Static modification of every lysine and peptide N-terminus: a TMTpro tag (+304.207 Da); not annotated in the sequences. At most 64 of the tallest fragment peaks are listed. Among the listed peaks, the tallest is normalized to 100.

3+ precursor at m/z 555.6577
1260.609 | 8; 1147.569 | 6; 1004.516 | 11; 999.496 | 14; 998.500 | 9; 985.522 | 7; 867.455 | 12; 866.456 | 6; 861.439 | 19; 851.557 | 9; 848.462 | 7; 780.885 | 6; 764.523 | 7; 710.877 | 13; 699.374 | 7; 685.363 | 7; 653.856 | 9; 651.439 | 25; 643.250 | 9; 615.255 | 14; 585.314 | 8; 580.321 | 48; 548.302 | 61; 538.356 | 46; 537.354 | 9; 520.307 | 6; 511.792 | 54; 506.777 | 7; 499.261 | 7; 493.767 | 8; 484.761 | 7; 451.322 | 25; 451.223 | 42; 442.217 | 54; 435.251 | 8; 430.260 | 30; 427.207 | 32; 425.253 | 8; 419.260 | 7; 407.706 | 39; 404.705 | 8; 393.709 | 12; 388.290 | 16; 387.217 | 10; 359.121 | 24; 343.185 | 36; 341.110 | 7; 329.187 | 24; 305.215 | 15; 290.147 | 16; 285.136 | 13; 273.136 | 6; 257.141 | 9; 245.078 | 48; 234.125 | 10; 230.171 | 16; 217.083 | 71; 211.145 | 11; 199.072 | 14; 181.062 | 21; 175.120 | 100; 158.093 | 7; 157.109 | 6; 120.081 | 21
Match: NEHESLLSK
How sure: 99%
Close rivals: none found
Elemental formula: C60[13C]14H123N15[15N]4O23 | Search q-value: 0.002 | Organism: Mus musculus | Neutral mass: 1663.951 Da
Labelled peaks: 548.302 b2 | 442.217 b5-H2O(2+) | 538.356 y2 | 451.223 b5(2+) | 407.706 b4(2+) | 343.185 b3(2+) | 651.439 y3 | 451.322 y1 | 305.215 cleaved tag | 851.557 y5 | 685.363 b3 | 419.260 b1 | 764.523 y4 | 520.307 a2

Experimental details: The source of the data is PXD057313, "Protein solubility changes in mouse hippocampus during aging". The biological source of the sample is Mus musculus. Conditions of this sample: run type: fraction series; material: hippocampus; fraction: 40. enzyme=trypsin. These are HCD spectra acquired on Orbitrap Exploris 480.